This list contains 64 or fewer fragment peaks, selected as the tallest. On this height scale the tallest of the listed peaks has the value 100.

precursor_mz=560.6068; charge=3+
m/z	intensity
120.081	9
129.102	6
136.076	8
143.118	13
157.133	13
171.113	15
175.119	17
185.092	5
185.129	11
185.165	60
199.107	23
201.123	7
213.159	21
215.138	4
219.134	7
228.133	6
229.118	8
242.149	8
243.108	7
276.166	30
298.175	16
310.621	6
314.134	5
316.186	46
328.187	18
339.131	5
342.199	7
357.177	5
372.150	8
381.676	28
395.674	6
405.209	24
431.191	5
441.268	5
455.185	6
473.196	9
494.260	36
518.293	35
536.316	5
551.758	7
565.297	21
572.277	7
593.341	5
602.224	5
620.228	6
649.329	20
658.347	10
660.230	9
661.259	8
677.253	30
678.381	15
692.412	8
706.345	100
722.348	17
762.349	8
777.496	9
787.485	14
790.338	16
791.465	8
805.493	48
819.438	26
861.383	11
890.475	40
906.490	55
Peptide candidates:
* (+57.02)-ANETM(+15.99)GIALGMIETR - 65%
* other - 35%
Peaks accounted for:
y1 175.12
internal-GIA 242.15
b2 243.11
y2 276.17
b3 372.15
y3 405.21
b4-H2O 455.19
b4 473.20
y4 518.29
b5-H2O 602.22
b5 620.23
y5 649.33
b6-NH3 660.23
b6 677.25
b7 790.34
y7 819.44
b8 861.38
y8 890.48

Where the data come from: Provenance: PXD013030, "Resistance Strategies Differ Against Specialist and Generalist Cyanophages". Recorded for this sample: organism: Synechococcus; treatment: cyanophage infection. Protein digestion was performed with trypsin. The measurements used Q Exactive as the mass spectrometer and HCD for fragmentation.